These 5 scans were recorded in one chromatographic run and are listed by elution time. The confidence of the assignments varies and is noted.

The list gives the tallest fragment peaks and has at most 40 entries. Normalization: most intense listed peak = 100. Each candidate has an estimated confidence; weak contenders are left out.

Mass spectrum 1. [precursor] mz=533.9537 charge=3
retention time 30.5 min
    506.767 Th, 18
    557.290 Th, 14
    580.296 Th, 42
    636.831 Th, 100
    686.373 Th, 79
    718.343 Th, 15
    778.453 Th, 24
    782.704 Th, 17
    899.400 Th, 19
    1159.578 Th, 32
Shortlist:
1. DLVIES[Formyl]HDAAFKVK (prob. 35%)
2. another sequence or form (prob. 65%)
Fragment ions: y9-H2O^2 506.767; y10^2 580.296; y12^2 686.373; y7 778.453; y10 1159.578

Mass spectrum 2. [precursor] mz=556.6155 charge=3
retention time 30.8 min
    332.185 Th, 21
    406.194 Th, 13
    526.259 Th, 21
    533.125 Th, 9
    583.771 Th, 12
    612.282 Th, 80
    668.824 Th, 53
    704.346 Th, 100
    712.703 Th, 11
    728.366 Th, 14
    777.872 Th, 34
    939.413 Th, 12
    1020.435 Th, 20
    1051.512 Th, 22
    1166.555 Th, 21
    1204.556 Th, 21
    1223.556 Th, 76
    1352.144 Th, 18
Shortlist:
1. IFALGDSSSLRDSN[Deamidated]GK (prob. 80%)
2. another sequence or form (prob. 20%)
Fragment ions: y4 406.194; y10^2 526.259; y11^2 583.771; y12^2 612.282; y13^2 668.824; y14^2 704.346; y15^2 777.872; y10 1051.512; y12 1223.556

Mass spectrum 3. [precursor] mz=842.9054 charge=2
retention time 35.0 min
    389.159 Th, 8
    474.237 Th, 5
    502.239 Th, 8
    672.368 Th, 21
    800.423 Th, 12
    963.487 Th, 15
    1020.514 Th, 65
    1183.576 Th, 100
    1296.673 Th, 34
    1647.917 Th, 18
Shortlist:
1. AGEMLYGYQPLATRD (prob. 90%)
Peptide ends: one end was not made by the enzyme
Fragment ions: a5 474.237; b5 502.239; y6 672.368; y7 800.423; y8 963.487; y9 1020.514; y10 1183.576; y11 1296.673

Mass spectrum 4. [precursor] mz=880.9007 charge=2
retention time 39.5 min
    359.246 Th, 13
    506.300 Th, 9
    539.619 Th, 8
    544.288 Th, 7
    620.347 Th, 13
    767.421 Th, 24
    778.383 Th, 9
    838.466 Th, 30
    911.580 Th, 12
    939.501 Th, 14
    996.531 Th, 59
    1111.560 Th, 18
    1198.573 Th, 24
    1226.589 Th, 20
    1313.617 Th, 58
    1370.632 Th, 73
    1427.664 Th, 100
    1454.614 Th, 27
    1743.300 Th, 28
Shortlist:
1. ADFGGSS[Formyl]DGTAFNFLAR (prob. 65%)
2. ADFGGS[Formyl]SDGTAFNFLAR (prob. 25%)
Fragment ions, taking the likeliest candidate: y3 359.246; y4 506.300; y5 620.347; y6 767.421; y7 838.466; y8 939.501; y9 996.531; y10 1111.560; y11 1226.589; y12 1313.617; y13 1370.632; y14 1427.664

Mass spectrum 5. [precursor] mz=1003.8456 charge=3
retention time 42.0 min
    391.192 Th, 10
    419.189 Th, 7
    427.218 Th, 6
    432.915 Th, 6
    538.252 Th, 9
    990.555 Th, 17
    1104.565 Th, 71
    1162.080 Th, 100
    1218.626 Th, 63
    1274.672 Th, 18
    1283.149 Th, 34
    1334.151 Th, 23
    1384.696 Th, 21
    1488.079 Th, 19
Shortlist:
1. ELTTEIDNNIEQIS[Formyl]SYKSEITELRR (prob. 10%)
2. ELTTEIDNNIEQISS[Formyl]YKSEITELRR (prob. 10%)
3. ELTTEIDNNIEQISSYKS[Formyl]EITELRR (prob. 10%)
4. ELTTEIDNNIEQISSYK[Formyl]SEITELRR (prob. 5%)
5. another sequence or form (prob. 65%)
Fragment ions, taking the likeliest candidate: b4-H2O 427.218; y18^2 1104.565; y19^2 1162.080; y20^2 1218.626; y21^2 1283.149

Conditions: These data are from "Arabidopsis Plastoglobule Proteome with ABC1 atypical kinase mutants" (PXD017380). Organism: Arabidopsis thaliana. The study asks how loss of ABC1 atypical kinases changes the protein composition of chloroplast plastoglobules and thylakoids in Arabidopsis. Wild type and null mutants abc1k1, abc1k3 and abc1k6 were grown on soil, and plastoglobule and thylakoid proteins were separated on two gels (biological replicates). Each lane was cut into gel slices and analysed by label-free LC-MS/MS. The peptides come from proteins digested with trypsin. Measured on Q Exactive.